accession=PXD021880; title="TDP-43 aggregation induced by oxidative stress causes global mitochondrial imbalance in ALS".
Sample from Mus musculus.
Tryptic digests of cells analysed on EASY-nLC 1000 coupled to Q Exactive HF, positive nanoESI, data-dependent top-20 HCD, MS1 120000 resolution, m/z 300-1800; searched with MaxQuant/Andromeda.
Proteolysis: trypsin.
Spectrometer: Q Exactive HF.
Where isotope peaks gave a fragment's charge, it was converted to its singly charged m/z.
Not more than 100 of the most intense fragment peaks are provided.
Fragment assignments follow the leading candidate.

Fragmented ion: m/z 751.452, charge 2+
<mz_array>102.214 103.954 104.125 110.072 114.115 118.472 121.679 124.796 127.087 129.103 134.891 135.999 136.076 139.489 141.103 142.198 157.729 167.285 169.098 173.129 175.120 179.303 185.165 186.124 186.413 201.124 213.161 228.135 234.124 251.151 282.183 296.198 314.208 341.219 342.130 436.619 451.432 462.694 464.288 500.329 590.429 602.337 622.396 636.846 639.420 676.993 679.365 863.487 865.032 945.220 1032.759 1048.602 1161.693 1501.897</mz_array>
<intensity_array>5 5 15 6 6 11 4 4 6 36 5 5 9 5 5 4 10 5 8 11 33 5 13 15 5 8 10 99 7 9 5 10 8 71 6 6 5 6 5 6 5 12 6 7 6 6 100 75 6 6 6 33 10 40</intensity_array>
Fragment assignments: 175.120 -> y1, 679.365 -> y7, 863.487 -> y9, 1048.602 -> y10, 1161.693 -> y11, 228.135 -> b2, 341.219 -> b3, 639.420 -> b5, 622.396 -> b5-NH3, 1501.897 -> p, 141.103 -> int AP-CO, 169.098 -> int AP, 282.183 -> int LAP, 110.072 -> imm. H
First choice: LNILK(+57.02)LAPGGHVGR
Est. probability: 0.40
Other candidates: nothing close
Measured neutral mass: 1500.889 Da